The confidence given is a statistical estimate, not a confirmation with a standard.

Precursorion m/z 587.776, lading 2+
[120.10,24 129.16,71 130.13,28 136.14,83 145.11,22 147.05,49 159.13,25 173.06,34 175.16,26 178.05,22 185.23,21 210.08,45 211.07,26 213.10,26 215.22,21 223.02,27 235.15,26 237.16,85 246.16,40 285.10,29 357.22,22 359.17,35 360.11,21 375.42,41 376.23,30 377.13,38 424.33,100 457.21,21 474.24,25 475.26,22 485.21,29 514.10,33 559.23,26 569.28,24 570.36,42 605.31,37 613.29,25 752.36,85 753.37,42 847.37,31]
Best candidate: GN(deam)SYFMVEVK - 99%
Mods: deamidation on N2 | Molecular formula: C53H79N11O17S | Backbone bonds with an ion: 7 of 9 | Organism: Homo sapiens | Measured neutral mass: 1173.537 Da
Ion assignments:
[120.10,24[immonium F] 129.16,71[y1-H2O] 130.13,28[none] 136.14,83[immonium Y] 145.11,22[a2] 147.05,49[y1] 159.13,25[none] 173.06,34[b2] 175.16,26[none] 178.05,22[none] 185.23,21[none] 210.08,45[none] 211.07,26[none] 213.10,26[none] 215.22,21[none] 223.02,27[none] 235.15,26[none] 237.16,85[none] 246.16,40[y2] 285.10,29[none] 357.22,22[y3-H2O] 359.17,35[none] 360.11,21[none] 375.42,41[none] 376.23,30[none] 377.13,38[none] 424.33,100[none] 457.21,21[y4-NH3] 474.24,25[y4] 475.26,22[none] 485.21,29[none] 514.10,33[none] 559.23,26[y9++] 569.28,24[none] 570.36,42[none] 605.31,37[y5] 613.29,25[none] 752.36,85[y6] 753.37,42[y6 iso1] 847.37,31[none]]

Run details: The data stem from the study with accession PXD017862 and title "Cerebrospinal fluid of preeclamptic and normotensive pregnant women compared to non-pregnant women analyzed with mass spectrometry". Source species: Homo sapiens. The study asks whether pregnancy-related proteins in cerebrospinal fluid are associated with preeclampsia. CSF collected at spinal anesthesia from preeclamptic women, normotensive pregnant women and non-pregnant women was compared by label-free proteomics. Proteins were subjected to digestion with trypsin. Peptides were fragmented with HCD and the spectra were recorded on Orbitrap Fusion Lumos. The fragment scans are low resolution (about ±0.5 m/z).